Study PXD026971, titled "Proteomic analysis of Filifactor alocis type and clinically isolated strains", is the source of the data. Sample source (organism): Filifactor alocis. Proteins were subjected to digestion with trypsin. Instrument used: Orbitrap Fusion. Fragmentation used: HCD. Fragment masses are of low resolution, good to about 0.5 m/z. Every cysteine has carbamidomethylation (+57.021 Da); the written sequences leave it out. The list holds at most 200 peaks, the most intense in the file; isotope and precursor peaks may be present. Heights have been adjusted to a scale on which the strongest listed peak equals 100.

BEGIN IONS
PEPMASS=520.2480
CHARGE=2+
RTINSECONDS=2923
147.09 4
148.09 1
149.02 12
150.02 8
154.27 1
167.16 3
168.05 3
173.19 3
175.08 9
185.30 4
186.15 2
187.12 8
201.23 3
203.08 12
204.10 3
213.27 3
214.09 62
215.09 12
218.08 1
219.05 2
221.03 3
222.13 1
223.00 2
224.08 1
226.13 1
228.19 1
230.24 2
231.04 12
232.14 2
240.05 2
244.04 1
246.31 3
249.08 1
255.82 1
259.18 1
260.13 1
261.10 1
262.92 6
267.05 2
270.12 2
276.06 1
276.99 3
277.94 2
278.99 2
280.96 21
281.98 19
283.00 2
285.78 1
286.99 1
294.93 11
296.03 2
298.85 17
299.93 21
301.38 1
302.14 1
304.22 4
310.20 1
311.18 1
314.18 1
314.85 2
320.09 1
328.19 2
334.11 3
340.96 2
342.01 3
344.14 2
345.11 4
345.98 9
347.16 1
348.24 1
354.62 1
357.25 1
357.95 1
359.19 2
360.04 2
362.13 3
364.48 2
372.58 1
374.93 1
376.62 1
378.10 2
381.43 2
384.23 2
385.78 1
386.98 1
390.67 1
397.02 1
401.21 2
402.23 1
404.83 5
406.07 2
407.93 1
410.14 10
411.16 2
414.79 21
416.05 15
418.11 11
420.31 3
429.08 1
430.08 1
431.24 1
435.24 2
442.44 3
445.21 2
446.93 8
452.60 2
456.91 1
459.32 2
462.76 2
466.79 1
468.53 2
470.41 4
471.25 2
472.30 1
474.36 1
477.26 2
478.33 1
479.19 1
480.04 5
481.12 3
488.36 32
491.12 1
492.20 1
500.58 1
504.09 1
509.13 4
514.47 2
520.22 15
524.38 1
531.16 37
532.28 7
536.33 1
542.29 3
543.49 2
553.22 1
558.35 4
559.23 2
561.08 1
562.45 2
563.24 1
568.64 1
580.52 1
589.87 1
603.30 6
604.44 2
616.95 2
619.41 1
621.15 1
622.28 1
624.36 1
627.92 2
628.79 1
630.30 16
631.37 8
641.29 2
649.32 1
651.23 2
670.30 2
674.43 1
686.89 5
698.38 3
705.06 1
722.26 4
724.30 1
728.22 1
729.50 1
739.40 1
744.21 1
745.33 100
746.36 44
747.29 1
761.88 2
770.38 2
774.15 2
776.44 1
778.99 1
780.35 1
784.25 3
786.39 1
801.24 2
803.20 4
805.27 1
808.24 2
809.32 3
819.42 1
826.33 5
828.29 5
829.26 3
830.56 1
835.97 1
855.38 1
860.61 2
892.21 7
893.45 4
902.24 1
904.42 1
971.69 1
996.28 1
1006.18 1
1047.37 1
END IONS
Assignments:
175.08  y1
304.22  y2
418.11  y3
531.16  y4
630.30  y5
745.33  y6
294.93  b2
410.14  b3
509.13  b4
401.21  y3-NH3
276.99  b2-H2O
411.16  b3+i
532.28  y4+i
631.37  y5+i
746.36  y6+i
Candidate: FM(ox)DVLNER, 99%
Mods: oxidation on M2
Monoisotopic mass: 1038.4804 Da
Mass error: +1.0 ppm
Share of listed intensity explained: 30%
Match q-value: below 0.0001
Residues the ladder does not order: F1-M2